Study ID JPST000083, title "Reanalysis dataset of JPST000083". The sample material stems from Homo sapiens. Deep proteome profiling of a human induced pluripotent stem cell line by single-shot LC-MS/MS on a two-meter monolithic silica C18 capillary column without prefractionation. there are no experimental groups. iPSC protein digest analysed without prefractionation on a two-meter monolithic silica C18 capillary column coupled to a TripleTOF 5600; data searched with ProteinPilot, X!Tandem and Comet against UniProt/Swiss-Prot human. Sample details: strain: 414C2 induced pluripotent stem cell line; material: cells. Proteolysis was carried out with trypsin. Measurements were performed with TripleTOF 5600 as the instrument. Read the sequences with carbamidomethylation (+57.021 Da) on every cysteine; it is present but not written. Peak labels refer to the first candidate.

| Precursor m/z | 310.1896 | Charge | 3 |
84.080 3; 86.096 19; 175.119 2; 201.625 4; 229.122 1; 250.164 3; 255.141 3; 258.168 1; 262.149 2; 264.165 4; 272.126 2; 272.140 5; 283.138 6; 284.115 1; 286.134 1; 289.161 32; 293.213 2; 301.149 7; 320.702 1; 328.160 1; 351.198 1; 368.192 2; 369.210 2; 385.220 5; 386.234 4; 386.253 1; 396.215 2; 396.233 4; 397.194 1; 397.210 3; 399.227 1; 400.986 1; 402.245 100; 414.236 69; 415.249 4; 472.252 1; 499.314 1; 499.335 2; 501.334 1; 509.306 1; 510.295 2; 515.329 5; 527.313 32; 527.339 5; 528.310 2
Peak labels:
- 402.245: y3
- 414.236: b4
- 289.161: y2
- 527.313: b5
- 86.096: immonium L/I
- 301.149: b3
- 283.138: b3-H2O
- 272.140: y2-NH3
- 385.220: y3-NH3
- 515.329: y4
- 201.625: y3^2
- 264.165: b5^2
- 84.080: immonium K-NH3
- 397.210: b4-NH3
- 175.119: y1
- 369.210: b7-NH3^2
- 510.295: b5-NH3
- 320.702: b6^2
- 509.306: b5-H2O
- 258.168: y4^2
Plausible peptides:
#1 KGDLLLNR (confidence 99%)
Formula: C40H73N13O12
Monoisotopic mass: 927.5502 Da
Precursor mass error: -3.4 ppm
Observed mass: 927.547 Da